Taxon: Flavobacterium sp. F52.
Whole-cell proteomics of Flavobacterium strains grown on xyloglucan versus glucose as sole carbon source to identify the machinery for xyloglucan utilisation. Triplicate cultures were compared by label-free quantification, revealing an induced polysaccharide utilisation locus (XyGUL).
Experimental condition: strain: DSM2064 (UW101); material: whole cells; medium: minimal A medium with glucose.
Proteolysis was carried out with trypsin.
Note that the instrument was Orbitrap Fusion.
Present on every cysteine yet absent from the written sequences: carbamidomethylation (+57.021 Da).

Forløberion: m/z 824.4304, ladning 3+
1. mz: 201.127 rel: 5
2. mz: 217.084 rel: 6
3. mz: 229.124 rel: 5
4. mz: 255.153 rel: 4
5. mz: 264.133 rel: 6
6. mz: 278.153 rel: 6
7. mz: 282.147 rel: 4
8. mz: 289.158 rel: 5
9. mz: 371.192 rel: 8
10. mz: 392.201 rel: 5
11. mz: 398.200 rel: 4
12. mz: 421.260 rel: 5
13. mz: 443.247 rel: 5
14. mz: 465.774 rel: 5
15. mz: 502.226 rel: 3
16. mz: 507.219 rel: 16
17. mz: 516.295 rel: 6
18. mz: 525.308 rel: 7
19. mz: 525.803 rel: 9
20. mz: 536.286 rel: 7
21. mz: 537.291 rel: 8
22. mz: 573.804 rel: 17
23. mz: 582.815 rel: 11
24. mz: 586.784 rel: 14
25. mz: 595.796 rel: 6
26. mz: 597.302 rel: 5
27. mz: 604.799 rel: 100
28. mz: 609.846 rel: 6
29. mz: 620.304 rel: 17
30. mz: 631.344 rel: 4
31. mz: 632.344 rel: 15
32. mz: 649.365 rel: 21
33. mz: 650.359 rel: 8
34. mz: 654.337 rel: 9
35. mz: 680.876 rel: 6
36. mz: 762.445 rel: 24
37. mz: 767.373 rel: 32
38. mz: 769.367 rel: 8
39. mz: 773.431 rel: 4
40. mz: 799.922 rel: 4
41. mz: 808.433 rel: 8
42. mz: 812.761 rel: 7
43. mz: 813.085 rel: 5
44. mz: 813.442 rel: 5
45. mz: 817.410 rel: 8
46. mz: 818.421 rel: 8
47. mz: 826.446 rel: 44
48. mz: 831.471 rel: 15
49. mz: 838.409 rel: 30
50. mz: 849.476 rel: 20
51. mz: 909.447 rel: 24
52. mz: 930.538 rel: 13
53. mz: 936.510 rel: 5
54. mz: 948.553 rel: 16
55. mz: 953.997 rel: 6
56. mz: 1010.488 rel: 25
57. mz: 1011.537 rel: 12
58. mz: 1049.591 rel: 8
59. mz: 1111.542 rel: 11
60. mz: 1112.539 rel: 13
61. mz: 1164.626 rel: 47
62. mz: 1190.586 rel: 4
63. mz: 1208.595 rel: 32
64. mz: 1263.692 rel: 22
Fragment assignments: y2 at 278.153, y3 at 392.201, y4 at 507.219, y5 at 620.304, y6 at 767.373, y7 at 838.409, y8 at 909.447, y9 at 1010.488, y10 at 1111.542, y11 at 1208.595, y11++ at 604.799, y12++ at 654.337, b5 at 536.286, b6 at 649.365, b7 at 762.445, b8 at 849.476, b9 at 948.553, b10 at 1049.591, b10++ at 525.308, b11 at 1164.626, b11++ at 582.815, b12 at 1263.692, b12++ at 632.344, b13++ at 680.876, y11-H2O at 1190.586, y11-H2O++ at 595.796, b6-H2O at 631.344, b8-H2O at 831.471, b9-H2O at 930.538, b9-H2O++ at 465.774, b10-H2O++ at 516.295, b11-H2O++ at 573.804, b16-H2O++ at 808.433, a2 at 201.127, precursor-H2O+++ at 818.421, internal PTTA at 371.192, y10 iso1 at 1112.539
Potential peptides: {"DIIGHILSVTDVPTTAAFLDNMK": 0.99}
Modified residues: none
Elemental formula: C110H179N27O35S
Theoretical neutral mass: 2470.2778 Da
Mass error: -3.4 ppm
Matched intensity: 75%
Bonds covered: 17 of 22
Source protein: DNA-directed RNA polymerase subunit beta' (rpoC, A0A444W0W1)
Precursor neutral mass: 2470.269 Da